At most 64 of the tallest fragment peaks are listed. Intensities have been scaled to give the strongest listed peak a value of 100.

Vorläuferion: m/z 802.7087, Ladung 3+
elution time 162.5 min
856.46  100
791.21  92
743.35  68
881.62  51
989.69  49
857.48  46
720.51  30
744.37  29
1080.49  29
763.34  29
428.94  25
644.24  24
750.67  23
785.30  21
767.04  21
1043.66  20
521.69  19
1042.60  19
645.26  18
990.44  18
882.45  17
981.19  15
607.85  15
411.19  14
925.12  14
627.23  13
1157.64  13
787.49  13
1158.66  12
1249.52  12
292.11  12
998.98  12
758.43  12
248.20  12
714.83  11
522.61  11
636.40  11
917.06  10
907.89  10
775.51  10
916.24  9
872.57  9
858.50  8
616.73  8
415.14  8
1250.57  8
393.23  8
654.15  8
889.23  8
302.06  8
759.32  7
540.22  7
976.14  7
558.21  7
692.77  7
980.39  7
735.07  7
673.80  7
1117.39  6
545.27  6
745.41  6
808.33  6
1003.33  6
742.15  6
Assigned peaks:
248.20 y2 +QT
411.19 y3 +Y
558.21 y4 +F
645.26 y5 +S
1249.52 y11
545.27 b3 +(tmt)-EAD
644.24 b4 +V
743.35 b5 +V
856.46 b6 +I
1042.60 b7 +W
1157.64 b8 +D
607.85 b9^2 +G
636.40 b10^2 +G
750.67 b12^2 +NN
808.33 b13^2 +D
881.62 b14^2 +F
925.12 b15^2 +S
1080.49 b17^2 +FY
393.23 y3-H2O
540.22 y4-H2O
1003.33 y8-H2O
1117.39 y9-H2O
673.80 y12-H2O^2
872.57 b14-H2O^2
989.69 b16-H2O^2
627.23 y5-H2O or b10-H2O^2
744.37 b5 M+1
857.48 b6 M+1
1250.57 y11 M+1
Interpretation: (tmt)-EADVVIWDGGNNDFSFYQT
Conf.: firm, 99%
Alternatives: n/a
Molecular formula: C106[13C]4H153N24[15N]O36; Monoisotopic mass: 2405.1015 Da; Bond coverage: 14 of 18; Protein match: Cobalamin synthesis protein P47K (PAPYR_6463, A0ABQ8UME8); Position in protein: 778-796; Organism: Paratrimastix pyriformis; Neutral mass: 2405.104 Da; Termini: one end was not made by the enzyme; Order taken from the database: E1-D3, Q18-T19

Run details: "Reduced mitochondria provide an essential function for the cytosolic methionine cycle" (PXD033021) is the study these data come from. Species sampled: Paratrimastix pyriformis. Sample details: material: cells; tmt channels: differential centrifugation subcellular fractions (LOPIT). For digestion, trypsin was used. Fragment spectra were generated by CID and measured on Orbitrap Fusion. Fragment tolerance: 0.5 m/z.